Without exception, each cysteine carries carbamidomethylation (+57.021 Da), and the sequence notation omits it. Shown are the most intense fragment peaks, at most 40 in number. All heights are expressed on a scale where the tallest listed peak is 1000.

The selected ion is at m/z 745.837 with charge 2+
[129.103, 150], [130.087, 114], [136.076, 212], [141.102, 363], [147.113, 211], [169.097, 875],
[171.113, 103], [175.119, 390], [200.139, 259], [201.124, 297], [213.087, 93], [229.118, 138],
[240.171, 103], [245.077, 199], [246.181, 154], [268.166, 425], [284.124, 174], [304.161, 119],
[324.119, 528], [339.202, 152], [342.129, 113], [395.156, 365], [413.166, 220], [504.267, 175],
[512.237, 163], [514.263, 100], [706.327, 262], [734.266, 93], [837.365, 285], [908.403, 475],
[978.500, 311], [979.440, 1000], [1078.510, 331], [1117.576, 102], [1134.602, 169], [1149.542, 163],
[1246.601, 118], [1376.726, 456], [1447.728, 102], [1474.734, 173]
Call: EDPAVAAMSDEEVK
P(correct): 99%
Mods: none
Matched intensity: 75%
Bond coverage: 10 of 13
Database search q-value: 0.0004
Precursor neutral mass: 1489.659 Da
Matched peaks:
[129.103, 150] (y1-H2O), [130.087, 114] (y1-NH3), [136.076, 212] (unknown), [141.102, 363] (internal-PA-CO), [147.113, 211] (y1), [169.097, 875] (internal-PA),
[171.113, 103] (internal-AV), [175.119, 390] (unknown), [200.139, 259] (unknown), [201.124, 297] (internal-EV-CO), [213.087, 93] (internal-DP), [229.118, 138] (internal-EV),
[240.171, 103] (unknown), [245.077, 199] (b2), [246.181, 154] (y2), [268.166, 425] (internal-PAV), [284.124, 174] (internal-DPA), [304.161, 119] (unknown),
[324.119, 528] (b3-H2O), [339.202, 152] (internal-PAVA), [342.129, 113] (b3), [395.156, 365] (b4-H2O), [413.166, 220] (b4), [504.267, 175] (y4),
[512.237, 163] (b5), [514.263, 100] (unknown), [706.327, 262] (y6), [734.266, 93] (unknown), [837.365, 285] (y7), [908.403, 475] (y8),
[978.500, 311] (unknown), [979.440, 1000] (y9), [1078.510, 331] (y10), [1117.576, 102] (unknown), [1134.602, 169] (unknown), [1149.542, 163] (y11),
[1246.601, 118] (y12), [1376.726, 456] (unknown), [1447.728, 102] (unknown), [1474.734, 173] (unknown)

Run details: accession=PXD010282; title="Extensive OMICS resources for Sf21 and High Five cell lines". The study's record names Spodoptera frugiperda and Trichoplusia ni. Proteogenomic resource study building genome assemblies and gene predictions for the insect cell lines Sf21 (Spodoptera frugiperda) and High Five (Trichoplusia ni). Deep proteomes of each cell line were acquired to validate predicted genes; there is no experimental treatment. Conditions of this sample: strain: Sf21; material: cells; extract: tryptic peptides, high pH reversed-phase prefractionated; method: MaxQuant Andromeda peak list, HCD FTMS. Enzyme: trypsin. Where isotope peaks gave a fragment's charge, it was converted to its singly charged m/z.